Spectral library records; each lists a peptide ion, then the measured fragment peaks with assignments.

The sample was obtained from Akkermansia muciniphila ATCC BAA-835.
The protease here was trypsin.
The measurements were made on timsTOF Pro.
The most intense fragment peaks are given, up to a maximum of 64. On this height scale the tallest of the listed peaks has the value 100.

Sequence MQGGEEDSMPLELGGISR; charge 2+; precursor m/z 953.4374
1. 216.082=1
2. 259.094=1
3. 488.157=2
4. 489.275=8 = y5
5. 503.187=1 = b5
6. 536.193=1
7. 602.358=4 = y6
8. 632.231=2 = b6
9. 731.401=4 = y7
10. 747.256=2 = b7
11. 749.265=1
12. 771.660=1
13. 823.886=3 = y16++
14. 834.293=3 = b8
15. 889.425=1
16. 941.533=13 = y9
17. 965.326=5 = b9
18. 1073.574=1
19. 1888.835=5
20. 1905.863=100 = parent
Chance of being right: 99%